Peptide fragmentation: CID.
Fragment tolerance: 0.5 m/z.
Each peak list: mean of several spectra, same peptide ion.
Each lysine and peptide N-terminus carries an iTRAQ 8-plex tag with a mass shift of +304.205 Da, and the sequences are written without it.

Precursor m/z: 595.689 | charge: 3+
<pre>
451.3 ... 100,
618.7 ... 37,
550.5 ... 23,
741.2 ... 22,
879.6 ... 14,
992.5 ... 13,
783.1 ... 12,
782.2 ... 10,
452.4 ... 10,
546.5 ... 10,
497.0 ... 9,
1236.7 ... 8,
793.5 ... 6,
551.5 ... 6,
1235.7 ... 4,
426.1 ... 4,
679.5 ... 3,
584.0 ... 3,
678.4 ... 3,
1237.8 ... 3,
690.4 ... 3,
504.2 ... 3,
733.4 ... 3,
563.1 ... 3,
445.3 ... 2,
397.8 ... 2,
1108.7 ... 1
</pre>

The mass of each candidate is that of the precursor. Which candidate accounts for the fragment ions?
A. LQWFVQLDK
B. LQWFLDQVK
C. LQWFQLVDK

B - LQWFLDQVK. Matching the b and y ions to the spectrum gives 4 for A, 8 for B and 3 for C.

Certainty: 99%
Assignments:
451.3  y1
550.5  y2
678.4  y3
793.5  y4
546.5  b2
879.6  b4
992.5  b5
497.0  b5(2+)
1235.7  b7
618.7  b7(2+)
452.4  y1+i
551.5  y2+i